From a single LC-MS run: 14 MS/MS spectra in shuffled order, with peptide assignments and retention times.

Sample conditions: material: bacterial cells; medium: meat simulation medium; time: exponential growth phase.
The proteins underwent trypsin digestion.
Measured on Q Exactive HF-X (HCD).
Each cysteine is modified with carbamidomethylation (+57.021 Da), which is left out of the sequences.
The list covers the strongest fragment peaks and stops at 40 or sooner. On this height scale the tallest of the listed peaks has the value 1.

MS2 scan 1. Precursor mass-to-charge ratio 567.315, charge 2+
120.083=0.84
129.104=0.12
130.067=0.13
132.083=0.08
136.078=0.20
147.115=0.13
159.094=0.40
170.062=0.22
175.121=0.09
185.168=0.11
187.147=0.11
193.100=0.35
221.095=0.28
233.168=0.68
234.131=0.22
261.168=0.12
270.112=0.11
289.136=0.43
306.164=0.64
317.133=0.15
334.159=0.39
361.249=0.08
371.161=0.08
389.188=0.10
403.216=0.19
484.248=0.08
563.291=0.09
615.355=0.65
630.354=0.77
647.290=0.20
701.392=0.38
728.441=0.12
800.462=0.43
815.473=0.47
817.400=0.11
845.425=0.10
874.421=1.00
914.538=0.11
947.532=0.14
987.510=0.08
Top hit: WFVAPGDTIK - 0.90
Peak identities:
120.083=0.84 "imm. F"
129.104=0.12 "y_1-H2O"
130.067=0.13 "?"
132.083=0.08 "?"
136.078=0.20 "?"
147.115=0.13 "y_1"
159.094=0.40 "imm. W"
170.062=0.22 "?"
175.121=0.09 "?"
185.168=0.11 "?"
187.147=0.11 "?"
193.100=0.35 "?"
221.095=0.28 "?"
233.168=0.68 "?"
234.131=0.22 "?"
261.168=0.12 "?"
270.112=0.11 "PGD internal"
289.136=0.43 "?"
306.164=0.64 "a_2"
317.133=0.15 "?"
334.159=0.39 "b_2"
361.249=0.08 "y_3"
371.161=0.08 "PGDT internal"
389.188=0.10 "?"
403.216=0.19 "?"
484.248=0.08 "PGDTI internal"
563.291=0.09 "?"
615.355=0.65 "?"
630.354=0.77 "y_6"
647.290=0.20 "?"
701.392=0.38 "y_7"
728.441=0.12 "?"
800.462=0.43 "y_8"
815.473=0.47 "?"
817.400=0.11 "?"
845.425=0.10 "?"
874.421=1.00 "b_8"
914.538=0.11 "?"
947.532=0.14 "y_9"
987.510=0.08 "b_9"
RT (min): 50.0

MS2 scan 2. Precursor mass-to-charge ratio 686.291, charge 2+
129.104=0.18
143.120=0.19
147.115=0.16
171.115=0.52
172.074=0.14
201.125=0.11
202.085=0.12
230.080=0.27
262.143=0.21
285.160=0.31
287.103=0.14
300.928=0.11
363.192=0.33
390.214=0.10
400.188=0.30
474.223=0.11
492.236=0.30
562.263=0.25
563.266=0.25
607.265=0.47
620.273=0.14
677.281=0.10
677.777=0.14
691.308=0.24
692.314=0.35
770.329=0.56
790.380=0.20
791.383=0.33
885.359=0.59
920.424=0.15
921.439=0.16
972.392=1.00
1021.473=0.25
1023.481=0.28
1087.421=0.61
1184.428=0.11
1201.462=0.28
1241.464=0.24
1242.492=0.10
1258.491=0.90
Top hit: LGNDSDYDETDK - 0.99
Peak identities:
129.104=0.18 "y_1-H2O"
143.120=0.19 "a_2"
147.115=0.16 "y_1"
171.115=0.52 "b_2"
172.074=0.14 "GN internal"
201.125=0.11 "?"
202.085=0.12 "ND-CO internal"
230.080=0.27 "ND internal"
262.143=0.21 "y_2"
285.160=0.31 "b_3"
287.103=0.14 "GND internal"
300.928=0.11 "?"
363.192=0.33 "y_3"
390.214=0.10 "?"
400.188=0.30 "b_4"
474.223=0.11 "y_4-H2O"
492.236=0.30 "y_4"
562.263=0.25 "?"
563.266=0.25 "?"
607.265=0.47 "y_5"
620.273=0.14 "?"
677.281=0.10 "prec-H2O++"
677.777=0.14 "prec-NH3++"
691.308=0.24 "?"
692.314=0.35 "?"
770.329=0.56 "y_6"
790.380=0.20 "?"
791.383=0.33 "?"
885.359=0.59 "y_7"
920.424=0.15 "?"
921.439=0.16 "?"
972.392=1.00 "y_8"
1021.473=0.25 "?"
1023.481=0.28 "?"
1087.421=0.61 "y_9"
1184.428=0.11 "y_10-NH3"
1201.462=0.28 "y_10"
1241.464=0.24 "y_11-NH3"
1242.492=0.10 "?"
1258.491=0.90 "y_11"
RT (min): 27.6

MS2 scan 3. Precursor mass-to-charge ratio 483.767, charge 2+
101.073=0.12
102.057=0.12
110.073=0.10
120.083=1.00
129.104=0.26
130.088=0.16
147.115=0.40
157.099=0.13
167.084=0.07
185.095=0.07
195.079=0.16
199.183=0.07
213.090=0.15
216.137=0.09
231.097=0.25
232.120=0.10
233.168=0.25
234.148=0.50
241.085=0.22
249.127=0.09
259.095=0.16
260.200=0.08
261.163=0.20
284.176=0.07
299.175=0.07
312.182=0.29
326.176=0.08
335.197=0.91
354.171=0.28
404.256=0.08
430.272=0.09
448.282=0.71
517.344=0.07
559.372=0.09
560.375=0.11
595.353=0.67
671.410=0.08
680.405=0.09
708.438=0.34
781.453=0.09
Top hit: EELFITSK - 0.85; else EEIFITSK - 0.15
Peak identities under the best match:
101.073=0.12 "?"
102.057=0.12 "a_1"
110.073=0.10 "?"
120.083=1.00 "imm. F"
129.104=0.26 "y_1-H2O"
130.088=0.16 "y_1-NH3"
147.115=0.40 "y_1"
157.099=0.13 "?"
167.084=0.07 "?"
185.095=0.07 "?"
195.079=0.16 "?"
199.183=0.07 "?"
213.090=0.15 "?"
216.137=0.09 "y_2-H2O"
231.097=0.25 "?"
232.120=0.10 "?"
233.168=0.25 "LF-CO internal"
234.148=0.50 "y_2"
241.085=0.22 "b_2-H2O"
249.127=0.09 "?"
259.095=0.16 "b_2"
260.200=0.08 "?"
261.163=0.20 "LF internal"
284.176=0.07 "?"
299.175=0.07 "?"
312.182=0.29 "?"
326.176=0.08 "?"
335.197=0.91 "y_3"
354.171=0.28 "b_3-H2O"
404.256=0.08 "?"
430.272=0.09 "y_4-H2O"
448.282=0.71 "y_4"
517.344=0.07 "?"
559.372=0.09 "?"
560.375=0.11 "?"
595.353=0.67 "y_5"
671.410=0.08 "?"
680.405=0.09 "?"
708.438=0.34 "y_6"
781.453=0.09 "?"
RT (min): 43.2

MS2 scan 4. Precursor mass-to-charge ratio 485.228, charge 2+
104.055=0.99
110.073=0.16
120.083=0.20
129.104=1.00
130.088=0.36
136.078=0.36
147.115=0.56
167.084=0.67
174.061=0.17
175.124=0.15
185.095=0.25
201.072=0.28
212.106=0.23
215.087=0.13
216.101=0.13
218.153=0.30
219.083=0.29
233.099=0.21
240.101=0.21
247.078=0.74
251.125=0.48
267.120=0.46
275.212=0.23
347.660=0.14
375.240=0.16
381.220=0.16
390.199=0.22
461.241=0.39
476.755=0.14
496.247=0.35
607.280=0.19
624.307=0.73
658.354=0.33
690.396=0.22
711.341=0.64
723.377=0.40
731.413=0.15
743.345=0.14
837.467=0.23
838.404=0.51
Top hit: MDVYANEK - 0.99
Peak identities:
104.055=0.99 "imm. M"
110.073=0.16 "?"
120.083=0.20 "?"
129.104=1.00 "y_1-H2O"
130.088=0.36 "y_1-NH3"
136.078=0.36 "imm. Y"
147.115=0.56 "y_1"
167.084=0.67 "?"
174.061=0.17 "?"
175.124=0.15 "?"
185.095=0.25 "?"
201.072=0.28 "?"
212.106=0.23 "?"
215.087=0.13 "?"
216.101=0.13 "?"
218.153=0.30 "?"
219.083=0.29 "a_2"
233.099=0.21 "?"
240.101=0.21 "?"
247.078=0.74 "b_2"
251.125=0.48 "?"
267.120=0.46 "?"
275.212=0.23 "?"
347.660=0.14 "?"
375.240=0.16 "?"
381.220=0.16 "?"
390.199=0.22 "?"
461.241=0.39 "y_4"
476.755=0.14 "?"
496.247=0.35 "?"
607.280=0.19 "y_5-NH3"
624.307=0.73 "y_5"
658.354=0.33 "?"
690.396=0.22 "?"
711.341=0.64 "?"
723.377=0.40 "y_6"
731.413=0.15 "?"
743.345=0.14 "?"
837.467=0.23 "?"
838.404=0.51 "y_7"
RT (min): 29.9

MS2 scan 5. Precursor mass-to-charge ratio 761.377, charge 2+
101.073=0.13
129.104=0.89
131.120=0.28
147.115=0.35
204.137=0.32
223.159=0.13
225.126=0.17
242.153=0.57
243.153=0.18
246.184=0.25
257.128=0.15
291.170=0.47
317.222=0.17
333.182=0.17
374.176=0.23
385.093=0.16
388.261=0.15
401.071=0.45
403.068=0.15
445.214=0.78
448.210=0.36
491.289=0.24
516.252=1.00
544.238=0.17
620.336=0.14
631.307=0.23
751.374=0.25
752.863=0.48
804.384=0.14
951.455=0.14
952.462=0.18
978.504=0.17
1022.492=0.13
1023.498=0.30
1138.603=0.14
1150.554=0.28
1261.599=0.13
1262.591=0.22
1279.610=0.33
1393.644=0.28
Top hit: KNEGDQVMESLSGK - 0.99
Peak identities:
101.073=0.13 "imm. Q"
129.104=0.89 "y_1-H2O"
131.120=0.28 "?"
147.115=0.35 "y_1"
204.137=0.32 "y_2"
223.159=0.13 "?"
225.126=0.17 "?"
242.153=0.57 "?"
243.153=0.18 "?"
246.184=0.25 "?"
257.128=0.15 "?"
291.170=0.47 "y_3"
317.222=0.17 "?"
333.182=0.17 "?"
374.176=0.23 "?"
385.093=0.16 "?"
388.261=0.15 "?"
401.071=0.45 "?"
403.068=0.15 "?"
445.214=0.78 "?"
448.210=0.36 "?"
491.289=0.24 "y_5"
516.252=1.00 "a_5"
544.238=0.17 "b_5"
620.336=0.14 "y_6"
631.307=0.23 "?"
751.374=0.25 "y_7"
752.863=0.48 "prec-NH3++"
804.384=0.14 "?"
951.455=0.14 "?"
952.462=0.18 "?"
978.504=0.17 "y_9"
1022.492=0.13 "?"
1023.498=0.30 "?"
1138.603=0.14 "?"
1150.554=0.28 "y_11"
1261.599=0.13 "y_12-H2O"
1262.591=0.22 "?"
1279.610=0.33 "y_12"
1393.644=0.28 "y_13"
RT (min): 39.2

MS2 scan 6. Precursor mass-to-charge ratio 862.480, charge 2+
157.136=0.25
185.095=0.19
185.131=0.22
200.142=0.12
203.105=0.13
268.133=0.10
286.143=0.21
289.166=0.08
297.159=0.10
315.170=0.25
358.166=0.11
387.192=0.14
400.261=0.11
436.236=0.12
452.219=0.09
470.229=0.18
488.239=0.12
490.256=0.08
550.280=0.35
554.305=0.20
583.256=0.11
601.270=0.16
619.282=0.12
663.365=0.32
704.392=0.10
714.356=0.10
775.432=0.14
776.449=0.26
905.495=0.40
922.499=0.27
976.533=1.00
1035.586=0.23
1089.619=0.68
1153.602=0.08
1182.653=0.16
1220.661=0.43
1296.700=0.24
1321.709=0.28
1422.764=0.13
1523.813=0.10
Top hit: ISNINFLFATIDEVK - 0.99
Peak identities:
157.136=0.25 "?"
185.095=0.19 "?"
185.131=0.22 "?"
200.142=0.12 "?"
203.105=0.13 "?"
268.133=0.10 "?"
286.143=0.21 "?"
289.166=0.08 "?"
297.159=0.10 "b_3-H2O"
315.170=0.25 "b_3"
358.166=0.11 "?"
387.192=0.14 "?"
400.261=0.11 "?"
436.236=0.12 "?"
452.219=0.09 "?"
470.229=0.18 "?"
488.239=0.12 "?"
490.256=0.08 "y_4"
550.280=0.35 "?"
554.305=0.20 "?"
583.256=0.11 "?"
601.270=0.16 "?"
619.282=0.12 "?"
663.365=0.32 "?"
704.392=0.10 "y_6"
714.356=0.10 "?"
775.432=0.14 "y_7"
776.449=0.26 "?"
905.495=0.40 "?"
922.499=0.27 "y_8"
976.533=1.00 "?"
1035.586=0.23 "y_9"
1089.619=0.68 "?"
1153.602=0.08 "?"
1182.653=0.16 "y_10"
1220.661=0.43 "?"
1296.700=0.24 "y_11"
1321.709=0.28 "?"
1422.764=0.13 "?"
1523.813=0.10 "?"
RT (min): 65.3

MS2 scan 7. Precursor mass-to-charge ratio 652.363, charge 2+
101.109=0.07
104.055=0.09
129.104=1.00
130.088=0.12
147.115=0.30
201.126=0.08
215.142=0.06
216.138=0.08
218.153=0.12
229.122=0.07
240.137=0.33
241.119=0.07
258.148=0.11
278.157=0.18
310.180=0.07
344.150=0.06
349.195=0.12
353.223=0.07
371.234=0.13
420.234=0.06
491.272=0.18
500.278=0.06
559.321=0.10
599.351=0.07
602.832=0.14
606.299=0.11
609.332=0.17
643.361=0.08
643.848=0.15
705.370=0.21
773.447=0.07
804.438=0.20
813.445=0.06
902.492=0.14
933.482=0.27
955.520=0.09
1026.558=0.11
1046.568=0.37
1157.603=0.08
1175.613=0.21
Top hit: KEIEVVDAAAMK - 0.90
Peak identities:
101.109=0.07 "a_1"
104.055=0.09 "imm. M"
129.104=1.00 "y_1-H2O"
130.088=0.12 "y_1-NH3"
147.115=0.30 "y_1"
201.126=0.08 "EV-CO internal"
215.142=0.06 "?"
216.138=0.08 "?"
218.153=0.12 "?"
229.122=0.07 "EV internal"
240.137=0.33 "b_2-H2O"
241.119=0.07 "b_2-NH3"
258.148=0.11 "b_2"
278.157=0.18 "y_2"
310.180=0.07 "?"
344.150=0.06 "?"
349.195=0.12 "y_3"
353.223=0.07 "b_3-H2O"
371.234=0.13 "b_3"
420.234=0.06 "y_4"
491.272=0.18 "y_5"
500.278=0.06 "b_4"
559.321=0.10 "?"
599.351=0.07 "b_5"
602.832=0.14 "?"
606.299=0.11 "y_6"
609.332=0.17 "?"
643.361=0.08 "?"
643.848=0.15 "prec-NH3++"
705.370=0.21 "y_7"
773.447=0.07 "?"
804.438=0.20 "y_8"
813.445=0.06 "b_7"
902.492=0.14 "?"
933.482=0.27 "y_9"
955.520=0.09 "b_9"
1026.558=0.11 "b_10"
1046.568=0.37 "y_10"
1157.603=0.08 "b_11"
1175.613=0.21 "y_11"
RT (min): 38.2

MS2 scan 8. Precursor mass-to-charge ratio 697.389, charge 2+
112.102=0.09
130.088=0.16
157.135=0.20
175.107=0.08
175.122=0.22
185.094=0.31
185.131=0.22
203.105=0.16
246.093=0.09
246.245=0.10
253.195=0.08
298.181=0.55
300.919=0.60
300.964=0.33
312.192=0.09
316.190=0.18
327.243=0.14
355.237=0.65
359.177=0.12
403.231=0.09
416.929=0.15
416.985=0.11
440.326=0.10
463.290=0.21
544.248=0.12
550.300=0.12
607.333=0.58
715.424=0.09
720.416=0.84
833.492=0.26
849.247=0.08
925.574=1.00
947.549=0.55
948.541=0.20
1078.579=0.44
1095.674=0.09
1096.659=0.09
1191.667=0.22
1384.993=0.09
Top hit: TTLMNIIGFLDR - 0.99
Peak identities:
112.102=0.09 "?"
130.088=0.16 "?"
157.135=0.20 "?"
175.107=0.08 "a_2"
175.122=0.22 "y_1"
185.094=0.31 "b_2-H2O"
185.131=0.22 "?"
203.105=0.16 "b_2"
246.093=0.09 "MN internal"
246.245=0.10 "?"
253.195=0.08 "?"
298.181=0.55 "b_3-H2O"
300.919=0.60 "?"
300.964=0.33 "?"
312.192=0.09 "?"
316.190=0.18 "b_3"
327.243=0.14 "?"
355.237=0.65 "?"
359.177=0.12 "LMN internal"
403.231=0.09 "y_3"
416.929=0.15 "?"
416.985=0.11 "?"
440.326=0.10 "?"
463.290=0.21 "?"
544.248=0.12 "b_5-NH3"
550.300=0.12 "y_4"
607.333=0.58 "y_5"
715.424=0.09 "?"
720.416=0.84 "y_6"
833.492=0.26 "y_7"
849.247=0.08 "?"
925.574=1.00 "?"
947.549=0.55 "y_8"
948.541=0.20 "?"
1078.579=0.44 "y_9"
1095.674=0.09 "?"
1096.659=0.09 "?"
1191.667=0.22 "y_10"
1384.993=0.09 "?"
RT (min): 68.1

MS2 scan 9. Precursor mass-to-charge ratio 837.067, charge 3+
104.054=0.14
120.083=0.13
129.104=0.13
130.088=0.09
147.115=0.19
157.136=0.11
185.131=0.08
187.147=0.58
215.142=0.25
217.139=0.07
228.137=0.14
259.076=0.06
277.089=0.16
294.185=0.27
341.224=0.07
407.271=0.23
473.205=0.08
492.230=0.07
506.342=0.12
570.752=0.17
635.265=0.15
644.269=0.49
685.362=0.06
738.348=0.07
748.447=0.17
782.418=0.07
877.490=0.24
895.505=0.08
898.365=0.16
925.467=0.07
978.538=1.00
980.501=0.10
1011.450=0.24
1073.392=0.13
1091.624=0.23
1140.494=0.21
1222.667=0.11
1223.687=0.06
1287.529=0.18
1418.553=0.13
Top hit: TLDDSHDNIEM(+15.99)MITENQVLFK - 0.99
Peak identities:
104.054=0.14 "imm. M"
120.083=0.13 "imm. F"
129.104=0.13 "y_1-H2O"
130.088=0.09 "y_1-NH3"
147.115=0.19 "y_1"
157.136=0.11 "?"
185.131=0.08 "?"
187.147=0.58 "a_2"
215.142=0.25 "b_2"
217.139=0.07 "?"
228.137=0.14 "NI internal"
259.076=0.06 "EM(+15.99)-H2O internal"
277.089=0.16 "EM(+15.99) internal"
294.185=0.27 "y_2"
341.224=0.07 "QVL internal"
407.271=0.23 "y_3"
473.205=0.08 "TENQ internal"
492.230=0.07 "?"
506.342=0.12 "y_4"
570.752=0.17 "b_10++"
635.265=0.15 "b_11-H2O++"
644.269=0.49 "b_11++"
685.362=0.06 "y_11++"
738.348=0.07 "?"
748.447=0.17 "y_6"
782.418=0.07 "?"
877.490=0.24 "y_7"
895.505=0.08 "?"
898.365=0.16 "b_8"
925.467=0.07 "?"
978.538=1.00 "y_8"
980.501=0.10 "?"
1011.450=0.24 "b_9"
1073.392=0.13 "?"
1091.624=0.23 "y_9"
1140.494=0.21 "b_10"
1222.667=0.11 "y_10"
1223.687=0.06 "?"
1287.529=0.18 "b_11"
1418.553=0.13 "?"
RT (min): 58.1

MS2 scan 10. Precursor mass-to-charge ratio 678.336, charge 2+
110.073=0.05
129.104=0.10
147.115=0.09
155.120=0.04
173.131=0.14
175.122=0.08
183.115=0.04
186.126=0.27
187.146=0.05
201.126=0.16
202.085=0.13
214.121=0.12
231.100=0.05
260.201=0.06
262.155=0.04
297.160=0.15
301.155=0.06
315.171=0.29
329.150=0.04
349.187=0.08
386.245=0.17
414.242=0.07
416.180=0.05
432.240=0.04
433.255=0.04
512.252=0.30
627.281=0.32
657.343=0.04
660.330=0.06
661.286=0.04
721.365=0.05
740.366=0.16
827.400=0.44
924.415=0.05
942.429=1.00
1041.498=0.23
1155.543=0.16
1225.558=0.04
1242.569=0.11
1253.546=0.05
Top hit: LSNVDSIDYSSR - 0.99
Peak identities:
110.073=0.05 "?"
129.104=0.10 "?"
147.115=0.09 "?"
155.120=0.04 "?"
173.131=0.14 "a_2"
175.122=0.08 "y_1"
183.115=0.04 "b_2-H2O"
186.126=0.27 "NV-CO internal"
187.146=0.05 "?"
201.126=0.16 "b_2"
202.085=0.13 "SN internal"
214.121=0.12 "NV internal"
231.100=0.05 "?"
260.201=0.06 "?"
262.155=0.04 "y_2"
297.160=0.15 "b_3-H2O"
301.155=0.06 "SNV internal"
315.171=0.29 "b_3"
329.150=0.04 "NVD internal"
349.187=0.08 "y_3"
386.245=0.17 "a_4"
414.242=0.07 "b_4"
416.180=0.05 "SNVD internal"
432.240=0.04 "?"
433.255=0.04 "?"
512.252=0.30 "y_4"
627.281=0.32 "y_5"
657.343=0.04 "?"
660.330=0.06 "?"
661.286=0.04 "?"
721.365=0.05 "?"
740.366=0.16 "y_6"
827.400=0.44 "y_7"
924.415=0.05 "y_8-H2O"
942.429=1.00 "y_8"
1041.498=0.23 "y_9"
1155.543=0.16 "y_10"
1225.558=0.04 "y_11-NH3"
1242.569=0.11 "y_11"
1253.546=0.05 "?"
RT (min): 37.3

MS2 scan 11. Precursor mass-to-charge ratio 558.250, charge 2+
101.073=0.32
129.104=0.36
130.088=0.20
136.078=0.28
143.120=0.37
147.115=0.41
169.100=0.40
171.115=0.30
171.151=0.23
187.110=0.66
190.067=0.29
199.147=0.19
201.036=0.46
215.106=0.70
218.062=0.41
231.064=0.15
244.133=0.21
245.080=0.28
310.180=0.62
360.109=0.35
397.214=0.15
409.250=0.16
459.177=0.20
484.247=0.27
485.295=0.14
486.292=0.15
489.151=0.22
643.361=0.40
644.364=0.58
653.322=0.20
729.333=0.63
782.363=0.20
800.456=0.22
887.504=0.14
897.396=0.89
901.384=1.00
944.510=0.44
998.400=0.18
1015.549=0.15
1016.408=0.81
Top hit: VDGDGGMSSYK - 0.90
Peak identities:
101.073=0.32 "?"
129.104=0.36 "y_1-H2O"
130.088=0.20 "y_1-NH3"
136.078=0.28 "imm. Y"
143.120=0.37 "?"
147.115=0.41 "y_1"
169.100=0.40 "?"
171.115=0.30 "?"
171.151=0.23 "?"
187.110=0.66 "a_2"
190.067=0.29 "?"
199.147=0.19 "?"
201.036=0.46 "?"
215.106=0.70 "b_2"
218.062=0.41 "?"
231.064=0.15 "?"
244.133=0.21 "a_3"
245.080=0.28 "?"
310.180=0.62 "y_2"
360.109=0.35 "?"
397.214=0.15 "y_3"
409.250=0.16 "?"
459.177=0.20 "?"
484.247=0.27 "y_4"
485.295=0.14 "?"
486.292=0.15 "?"
489.151=0.22 "?"
643.361=0.40 "?"
644.364=0.58 "?"
653.322=0.20 "?"
729.333=0.63 "y_7"
782.363=0.20 "?"
800.456=0.22 "?"
887.504=0.14 "?"
897.396=0.89 "?"
901.384=1.00 "y_9"
944.510=0.44 "?"
998.400=0.18 "y_10-H2O"
1015.549=0.15 "?"
1016.408=0.81 "y_10"
RT (min): 28.5

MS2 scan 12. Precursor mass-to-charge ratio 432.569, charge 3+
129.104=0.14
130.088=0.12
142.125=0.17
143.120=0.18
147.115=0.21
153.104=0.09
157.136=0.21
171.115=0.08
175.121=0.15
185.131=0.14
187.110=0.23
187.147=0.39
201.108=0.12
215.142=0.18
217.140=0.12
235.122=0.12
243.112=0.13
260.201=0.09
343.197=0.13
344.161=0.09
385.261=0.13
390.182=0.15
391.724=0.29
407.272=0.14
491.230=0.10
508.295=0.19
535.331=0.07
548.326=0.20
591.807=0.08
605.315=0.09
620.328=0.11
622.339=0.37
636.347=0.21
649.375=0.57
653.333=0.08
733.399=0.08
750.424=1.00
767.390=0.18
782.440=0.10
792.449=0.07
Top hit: LAVDDPHYPIR - 0.99
Peak identities:
129.104=0.14 "?"
130.088=0.12 "?"
142.125=0.17 "?"
143.120=0.18 "?"
147.115=0.21 "?"
153.104=0.09 "?"
157.136=0.21 "a_2"
171.115=0.08 "?"
175.121=0.15 "y_1"
185.131=0.14 "b_2"
187.110=0.23 "?"
187.147=0.39 "?"
201.108=0.12 "?"
215.142=0.18 "?"
217.140=0.12 "?"
235.122=0.12 "?"
243.112=0.13 "?"
260.201=0.09 "?"
343.197=0.13 "y_5++"
344.161=0.09 "?"
385.261=0.13 "y_3"
390.182=0.15 "?"
391.724=0.29 "y_6++"
407.272=0.14 "?"
491.230=0.10 "?"
508.295=0.19 "?"
535.331=0.07 "?"
548.326=0.20 "y_4"
591.807=0.08 "y_10++"
605.315=0.09 "?"
620.328=0.11 "?"
622.339=0.37 "?"
636.347=0.21 "?"
649.375=0.57 "?"
653.333=0.08 "?"
733.399=0.08 "?"
750.424=1.00 "?"
767.390=0.18 "?"
782.440=0.10 "y_6"
792.449=0.07 "?"
RT (min): 38.8

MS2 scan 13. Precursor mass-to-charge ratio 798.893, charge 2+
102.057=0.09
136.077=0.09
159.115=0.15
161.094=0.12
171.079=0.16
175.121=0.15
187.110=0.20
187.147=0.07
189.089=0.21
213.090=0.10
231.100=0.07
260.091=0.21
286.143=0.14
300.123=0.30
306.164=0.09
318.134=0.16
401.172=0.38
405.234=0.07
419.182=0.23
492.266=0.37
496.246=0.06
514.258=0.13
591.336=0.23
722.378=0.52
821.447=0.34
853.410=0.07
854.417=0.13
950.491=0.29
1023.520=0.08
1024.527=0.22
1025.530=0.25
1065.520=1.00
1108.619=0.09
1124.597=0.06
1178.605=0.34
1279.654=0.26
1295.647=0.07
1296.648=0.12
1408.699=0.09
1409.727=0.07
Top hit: TSETIDEVMVSVMR - 0.99
Peak identities:
102.057=0.09 "imm. E"
136.077=0.09 "?"
159.115=0.15 "VS-CO internal"
161.094=0.12 "a_2"
171.079=0.16 "b_2-H2O"
175.121=0.15 "y_1"
187.110=0.20 "VS internal"
187.147=0.07 "?"
189.089=0.21 "b_2"
213.090=0.10 "ET-H2O internal"
231.100=0.07 "ET internal"
260.091=0.21 "?"
286.143=0.14 "?"
300.123=0.30 "b_3-H2O"
306.164=0.09 "y_2"
318.134=0.16 "b_3"
401.172=0.38 "b_4-H2O"
405.234=0.07 "y_3"
419.182=0.23 "b_4"
492.266=0.37 "y_4"
496.246=0.06 "?"
514.258=0.13 "b_5-H2O"
591.336=0.23 "y_5"
722.378=0.52 "y_6"
821.447=0.34 "y_7"
853.410=0.07 "?"
854.417=0.13 "?"
950.491=0.29 "y_8"
1023.520=0.08 "?"
1024.527=0.22 "?"
1025.530=0.25 "?"
1065.520=1.00 "y_9"
1108.619=0.09 "?"
1124.597=0.06 "?"
1178.605=0.34 "y_10"
1279.654=0.26 "y_11"
1295.647=0.07 "?"
1296.648=0.12 "?"
1408.699=0.09 "y_12"
1409.727=0.07 "?"
RT (min): 58.6

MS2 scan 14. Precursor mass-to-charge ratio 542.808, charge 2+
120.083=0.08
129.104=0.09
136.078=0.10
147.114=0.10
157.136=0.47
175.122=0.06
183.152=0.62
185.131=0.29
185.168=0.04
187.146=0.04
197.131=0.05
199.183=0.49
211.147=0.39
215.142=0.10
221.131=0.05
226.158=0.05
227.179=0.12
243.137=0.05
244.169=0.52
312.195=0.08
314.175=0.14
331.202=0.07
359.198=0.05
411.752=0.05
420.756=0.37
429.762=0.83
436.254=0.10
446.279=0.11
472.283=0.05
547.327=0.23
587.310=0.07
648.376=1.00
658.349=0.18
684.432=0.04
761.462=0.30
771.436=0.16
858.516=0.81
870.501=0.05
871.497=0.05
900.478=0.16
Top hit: ALELADIDPK - 0.99
Peak identities:
120.083=0.08 "?"
129.104=0.09 "y_1-H2O"
136.078=0.10 "?"
147.114=0.10 "y_1"
157.136=0.47 "a_2"
175.122=0.06 "?"
183.152=0.62 "?"
185.131=0.29 "b_2"
185.168=0.04 "?"
187.146=0.04 "?"
197.131=0.05 "?"
199.183=0.49 "?"
211.147=0.39 "?"
215.142=0.10 "?"
221.131=0.05 "?"
226.158=0.05 "y_2-H2O"
227.179=0.12 "?"
243.137=0.05 "?"
244.169=0.52 "y_2"
312.195=0.08 "?"
314.175=0.14 "b_3"
331.202=0.07 "?"
359.198=0.05 "y_3"
411.752=0.05 "?"
420.756=0.37 "?"
429.762=0.83 "?"
436.254=0.10 "?"
446.279=0.11 "?"
472.283=0.05 "y_4"
547.327=0.23 "?"
587.310=0.07 "y_5"
648.376=1.00 "?"
658.349=0.18 "y_6"
684.432=0.04 "?"
761.462=0.30 "?"
771.436=0.16 "y_7"
858.516=0.81 "?"
870.501=0.05 "?"
871.497=0.05 "?"
900.478=0.16 "y_8"
RT (min): 48.1